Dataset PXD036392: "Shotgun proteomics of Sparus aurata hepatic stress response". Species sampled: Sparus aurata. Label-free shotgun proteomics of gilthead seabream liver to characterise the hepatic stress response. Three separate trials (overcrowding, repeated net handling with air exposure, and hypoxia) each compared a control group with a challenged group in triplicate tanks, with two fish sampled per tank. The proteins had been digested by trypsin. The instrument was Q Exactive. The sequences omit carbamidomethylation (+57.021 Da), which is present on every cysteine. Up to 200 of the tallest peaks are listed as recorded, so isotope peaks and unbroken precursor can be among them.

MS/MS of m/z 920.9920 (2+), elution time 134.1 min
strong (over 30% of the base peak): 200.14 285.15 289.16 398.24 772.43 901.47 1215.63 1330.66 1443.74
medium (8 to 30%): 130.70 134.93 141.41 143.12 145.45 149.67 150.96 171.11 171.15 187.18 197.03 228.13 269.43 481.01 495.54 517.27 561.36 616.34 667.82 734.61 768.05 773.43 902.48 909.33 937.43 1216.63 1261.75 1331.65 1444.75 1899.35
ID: GINILDSNLEGVVLDNR (0.99)
Modified residues: none
Monoisotopic mass: 1839.9690 Da
Precursor error: +0.2 ppm
Cleavages seen: 10 of 16
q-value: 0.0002
Protein: Complement component C8 beta chain (C8B, A0A671W8S1)
Precursor neutral mass: 1839.969 Da
Ion assignments: 285.15 b3; 1330.66 y12; 289.16 y2; 772.43 y7; 901.47 y8; 1215.63 y11; 1443.74 y13; 398.24 b4; 200.14 internal IN-CO; 902.48 y8 isotope; 143.12 a2; 171.11 b2; 1216.63 y11 isotope; 616.34 y5; 228.13 internal IN; 1444.75 y13 isotope; 517.27 y4; 773.43 y7 isotope